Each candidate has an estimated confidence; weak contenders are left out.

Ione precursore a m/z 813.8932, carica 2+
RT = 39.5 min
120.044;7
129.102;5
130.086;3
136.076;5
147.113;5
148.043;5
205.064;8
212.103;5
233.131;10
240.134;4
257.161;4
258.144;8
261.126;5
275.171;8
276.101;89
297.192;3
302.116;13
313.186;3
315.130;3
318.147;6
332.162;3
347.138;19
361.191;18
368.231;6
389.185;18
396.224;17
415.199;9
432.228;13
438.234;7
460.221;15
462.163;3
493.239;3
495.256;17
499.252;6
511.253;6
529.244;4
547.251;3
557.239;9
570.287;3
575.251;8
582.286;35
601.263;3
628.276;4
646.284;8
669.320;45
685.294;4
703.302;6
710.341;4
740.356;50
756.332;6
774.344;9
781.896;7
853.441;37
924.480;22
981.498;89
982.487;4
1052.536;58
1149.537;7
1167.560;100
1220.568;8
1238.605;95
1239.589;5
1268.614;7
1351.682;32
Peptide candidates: {"AGM(ox)IADAGALASSGYQK": "secure, 99%"}
Formula: C68H111N19O25S; Calculated monoisotopic mass: 1625.7719 Da; Explained intensity: 88%; Protein's organism: Sordaria macrospora; Measured neutral mass: 1625.772 Da
Fragment ions: 147.113 is y1, 275.171 is y2, 438.234 is y3, 495.256 is y4, 582.286 is y5, 669.320 is y6, 740.356 is y7, 853.441 is y8, 924.480 is y9, 981.498 is y10, 1052.536 is y11, 1167.560 is y12, 1238.605 is y13, 1351.682 is y14, 276.101 is b3, 389.185 is b4, 460.221 is b5, 575.251 is b6, 646.284 is b7, 703.302 is b8, 774.344 is b9, 129.102 is y1-H2O, 130.086 is y1-NH3, 257.161 is y2-H2O, 258.144 is y2-NH3, 212.103 is b3-CH4SO, 396.224 is b5-CH4SO, 511.253 is b6-CH4SO, 557.239 is b6-H2O, 628.276 is b7-H2O, 685.294 is b8-H2O, 710.341 is b9-CH4SO, 756.332 is b9-H2O, 361.191 is a4, 432.228 is a5, 547.251 is a6, 781.896 is parent-CH4SO(2+), 205.064 is internal GM(ox), 233.131 is internal M(ox)I-CO, 261.126 is internal M(ox)I, 313.186 is internal AGAL, 315.130 is internal ADAG, 318.147 is internal GM(ox)I, 332.162 is internal M(ox)IA, 136.076 is imm. Y

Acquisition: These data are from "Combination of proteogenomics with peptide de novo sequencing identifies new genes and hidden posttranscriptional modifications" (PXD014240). Species sampled: Sordaria macrospora. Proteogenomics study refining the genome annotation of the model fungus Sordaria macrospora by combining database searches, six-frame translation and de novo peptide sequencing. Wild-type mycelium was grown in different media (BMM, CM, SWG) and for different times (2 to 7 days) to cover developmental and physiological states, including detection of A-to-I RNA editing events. Digestion: trypsin.